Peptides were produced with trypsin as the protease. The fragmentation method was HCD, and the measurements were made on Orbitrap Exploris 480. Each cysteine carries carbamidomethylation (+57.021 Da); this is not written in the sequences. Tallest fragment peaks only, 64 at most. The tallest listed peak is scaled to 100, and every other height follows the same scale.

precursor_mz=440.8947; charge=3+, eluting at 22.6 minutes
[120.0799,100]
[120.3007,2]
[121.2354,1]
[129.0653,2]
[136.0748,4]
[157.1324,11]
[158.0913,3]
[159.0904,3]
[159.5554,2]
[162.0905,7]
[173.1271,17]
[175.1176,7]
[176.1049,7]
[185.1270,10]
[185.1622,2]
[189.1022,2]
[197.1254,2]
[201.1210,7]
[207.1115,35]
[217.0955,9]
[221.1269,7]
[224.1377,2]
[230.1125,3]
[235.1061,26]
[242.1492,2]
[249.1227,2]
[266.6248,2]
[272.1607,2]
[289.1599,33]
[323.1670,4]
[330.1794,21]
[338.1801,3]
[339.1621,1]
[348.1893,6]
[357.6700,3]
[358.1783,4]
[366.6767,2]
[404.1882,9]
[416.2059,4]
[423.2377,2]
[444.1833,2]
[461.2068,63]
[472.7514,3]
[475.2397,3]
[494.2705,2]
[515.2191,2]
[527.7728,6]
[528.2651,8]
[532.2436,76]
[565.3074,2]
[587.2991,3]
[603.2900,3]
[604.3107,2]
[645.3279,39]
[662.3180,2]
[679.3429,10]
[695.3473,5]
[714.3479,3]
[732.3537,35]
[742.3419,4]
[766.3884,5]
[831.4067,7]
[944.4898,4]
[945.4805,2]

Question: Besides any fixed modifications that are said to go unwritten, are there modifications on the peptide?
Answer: No.

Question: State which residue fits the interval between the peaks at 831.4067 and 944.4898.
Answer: The interval measures 113.0831 and matches leucine or isoleucine (L/I), residue mass 113.0841.

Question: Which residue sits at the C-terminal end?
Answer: Residue: arginine (R).

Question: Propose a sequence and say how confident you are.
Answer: FTQLVEQHYR (confidence 0.99)

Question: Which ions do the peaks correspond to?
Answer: 175.1176: y1; 338.1801: y2; 475.2397: y3; 603.2900: y4; 366.6767: y5++; 831.4067: y6; 416.2059: y6++; 944.4898: y7; 472.7514: y7++; 587.2991: y9++; 249.1227: b2; 158.0913: y1-NH3; 357.6700: y5-H2O++; 527.7728: y8-H2O++; 528.2651: y8-NH3++; 221.1269: a2; 120.0799: F immonium; 136.0748: Y immonium

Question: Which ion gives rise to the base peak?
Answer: m/z 120.0799 is due to F immonium, that is, the immonium ion of phenylalanine.